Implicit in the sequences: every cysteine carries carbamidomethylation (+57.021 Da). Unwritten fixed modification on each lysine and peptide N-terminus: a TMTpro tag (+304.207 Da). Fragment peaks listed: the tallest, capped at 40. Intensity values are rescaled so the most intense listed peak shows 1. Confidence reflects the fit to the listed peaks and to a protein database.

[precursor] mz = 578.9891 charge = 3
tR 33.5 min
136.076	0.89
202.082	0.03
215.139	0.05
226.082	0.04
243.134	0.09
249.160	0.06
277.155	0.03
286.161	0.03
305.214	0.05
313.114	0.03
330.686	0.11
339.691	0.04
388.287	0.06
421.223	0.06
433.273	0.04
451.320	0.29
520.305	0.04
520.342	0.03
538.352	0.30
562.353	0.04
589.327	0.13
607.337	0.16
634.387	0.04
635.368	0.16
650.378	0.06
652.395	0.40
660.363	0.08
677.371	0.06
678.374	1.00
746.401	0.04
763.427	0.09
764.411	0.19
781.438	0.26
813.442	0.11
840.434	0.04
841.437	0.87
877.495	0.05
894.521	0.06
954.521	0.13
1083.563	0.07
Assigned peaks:
- 136.076: Y immonium
- 202.082: NS internal
- 215.139: LE-CO internal
- 243.134: LE internal
- 249.160: YL-CO internal
- 277.155: YL internal
- 305.214: cleaved tag
- 433.273: b2
- 451.320: y1
- 520.305: b3
- 520.342: y2-H2O
- 538.352: y2
- 589.327: b4-H2O
- 607.337: b4
- 634.387: y3-H2O
- 635.368: y3-NH3
- 650.378: a5
- 652.395: y3
- 660.363: b5-H2O
- 678.374: b5
- 763.427: y4-H2O
- 764.411: y4-NH3
- 781.438: y4
- 813.442: a6
- 841.437: b6
- 877.495: y5-NH3
- 894.521: y5
- 954.521: b7
- 1083.563: b8
Shortlist:
#1 GASSAYLENSK | confident
Modifications: only the fixed ones
Error: +0.6 ppm
Intensity explained: 91%
Bonds covered: 9 of 10
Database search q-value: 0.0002
Source protein: Ubiquitin-protein ligase E3A (Ube3a, O08759)
Position in protein: 89-99
Neutral mass: 1733.945 Da

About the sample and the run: The sample comes from Mus musculus. Experimental condition: extract: streptavidin-enriched biotinylated proteins; fraction: fraction 5. Digested with trypsin. The fragments were produced by HCD.